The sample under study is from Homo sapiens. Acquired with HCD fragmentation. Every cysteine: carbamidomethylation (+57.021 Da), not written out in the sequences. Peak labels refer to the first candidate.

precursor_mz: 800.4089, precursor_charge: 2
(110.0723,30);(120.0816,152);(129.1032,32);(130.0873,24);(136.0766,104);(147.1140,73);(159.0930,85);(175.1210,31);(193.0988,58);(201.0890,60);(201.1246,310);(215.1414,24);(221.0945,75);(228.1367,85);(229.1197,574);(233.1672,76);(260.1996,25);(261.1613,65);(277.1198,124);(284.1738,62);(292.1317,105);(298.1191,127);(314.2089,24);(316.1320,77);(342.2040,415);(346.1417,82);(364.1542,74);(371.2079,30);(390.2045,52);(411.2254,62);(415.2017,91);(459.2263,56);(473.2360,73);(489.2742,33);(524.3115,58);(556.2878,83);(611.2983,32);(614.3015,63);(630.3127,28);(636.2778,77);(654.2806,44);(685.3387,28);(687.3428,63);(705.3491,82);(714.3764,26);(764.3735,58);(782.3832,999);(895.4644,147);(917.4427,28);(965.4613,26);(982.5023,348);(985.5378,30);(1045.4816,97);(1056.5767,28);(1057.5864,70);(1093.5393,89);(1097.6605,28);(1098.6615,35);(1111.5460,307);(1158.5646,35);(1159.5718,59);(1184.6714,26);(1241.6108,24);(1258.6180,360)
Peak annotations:
147.1140 → y1 +K
284.1738 → y2 +H
371.2079 → y3 +S
556.2878 → y5 +NA
685.3387 → y6 +E
782.3832 → y7 +P
895.4644 → y8 +L
982.5023 → y9 +S
1111.5460 → y10 +E
1258.6180 → y11 +F
229.1197 → b2 +DL
342.2040 → b3 +I
489.2742 → b4 +F
705.3491 → b6 +ES
1158.5646 → b10
129.1032 → y1-H2O
130.0873 → y1-NH3
764.3735 → y7-H2O
1093.5393 → y10-H2O
687.3428 → b6-H2O
201.1246 → a2
314.2089 → a3
233.1672 → internal IF-CO
261.1613 → internal IF
277.1198 → internal FE
346.1417 → internal FES-H2O
364.1542 → internal FES
390.2045 → internal IFE
636.2778 → internal PENASH
110.0723 → imm H
120.0816 → imm F
Shortlist:
- DLIFESLPENASHK	99%
Modified residues: none
Theoretical neutral mass: 1598.7940 Da
Explained intensity: 73%
Bonds covered: 12 of 13
Source protein: Arginyl-tRNA--protein transferase 1 (ATE1, O95260)
Position in protein: 256-269
Organism: Homo sapiens
Neutral mass: 1598.803 Da
Order not fixed by the main ion series: D1-L2